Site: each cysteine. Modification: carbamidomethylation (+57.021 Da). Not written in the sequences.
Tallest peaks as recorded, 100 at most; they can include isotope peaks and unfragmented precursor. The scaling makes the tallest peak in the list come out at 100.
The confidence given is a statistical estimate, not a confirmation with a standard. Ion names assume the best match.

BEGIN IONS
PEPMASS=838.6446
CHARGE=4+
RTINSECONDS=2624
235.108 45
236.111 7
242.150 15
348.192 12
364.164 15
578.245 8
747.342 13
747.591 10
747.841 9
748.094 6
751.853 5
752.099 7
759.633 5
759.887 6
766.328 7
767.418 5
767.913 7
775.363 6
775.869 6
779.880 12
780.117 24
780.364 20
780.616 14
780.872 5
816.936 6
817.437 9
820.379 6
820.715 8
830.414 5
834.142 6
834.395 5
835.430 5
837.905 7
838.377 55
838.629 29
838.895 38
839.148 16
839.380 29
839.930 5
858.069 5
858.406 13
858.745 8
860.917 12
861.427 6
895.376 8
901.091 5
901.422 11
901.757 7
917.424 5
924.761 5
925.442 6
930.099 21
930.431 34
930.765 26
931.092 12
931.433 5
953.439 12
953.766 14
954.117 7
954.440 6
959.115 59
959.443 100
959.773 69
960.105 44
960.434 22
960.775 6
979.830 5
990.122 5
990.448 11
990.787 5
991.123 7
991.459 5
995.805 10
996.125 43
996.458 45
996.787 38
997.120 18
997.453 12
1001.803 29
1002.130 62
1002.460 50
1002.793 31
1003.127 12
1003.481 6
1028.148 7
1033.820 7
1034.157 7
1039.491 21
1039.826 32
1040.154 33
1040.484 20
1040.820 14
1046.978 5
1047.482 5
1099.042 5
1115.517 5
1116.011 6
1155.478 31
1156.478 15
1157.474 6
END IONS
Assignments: {"364.164": "y3", "766.328": "y6", "895.376": "y7", "1155.478": "y9", "578.245": "y9 2+", "1046.978": "y17 2+", "1115.517": "y18 2+", "820.379": "y20 3+", "858.069": "y21 3+", "901.091": "y22 3+", "930.099": "y23 3+", "959.115": "y24 3+", "1001.803": "y25 3+", "1039.491": "y26 3+", "235.108": "b2", "348.192": "b3", "953.439": "b24 3+", "834.142": "parent-NH3 4+", "242.150": "internal IQ", "236.111": "b2 isotope", "820.715": "y20 3+ isotope", "834.395": "parent-NH3 4+ isotope", "858.406": "y21 3+ isotope", "858.745": "y21 3+ 2nd isotope", "901.422": "y22 3+ isotope", "901.757": "y22 3+ 2nd isotope", "930.431": "y23 3+ isotope", "930.765": "y23 3+ 2nd isotope", "931.092": "y23 3+ 3rd isotope", "953.766": "b24 3+ isotope", "959.443": "y24 3+ isotope", "959.773": "y24 3+ 2nd isotope", "960.105": "y24 3+ 3rd isotope", "1002.130": "y25 3+ isotope", "1002.460": "y25 3+ 2nd isotope", "1002.793": "y25 3+ 3rd isotope", "1039.826": "y26 3+ isotope", "1040.154": "y26 3+ 2nd isotope", "1040.484": "y26 3+ 3rd isotope", "1047.482": "y17 2+ isotope", "1116.011": "y18 2+ isotope", "1156.478": "y9 isotope", "1157.474": "y9 2nd isotope"}
First choice: SFIQSSELTQHQRTHTGEKPYECLECGK as its M+1 isotope
Confidence: probable, 85%
Chemical formula: C141H220N42O49S2 | Explained intensity: 57% | Taxon: Homo sapiens | Observed mass: 3350.549 Da (M+1 peak) | Residues whose order the peaks leave open: S1-F2, T9-Q10, Q12-K19, P20-Y21, C23-L24, C26-K28

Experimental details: Sampled organism(s): Homo sapiens. Experimental condition: strain: U2OS; treatment: untreated; time: 0 h; extract: His10-SUMO-2 conjugate purification (denaturing). Protein digestion was performed with trypsin. The fragments were produced by HCD.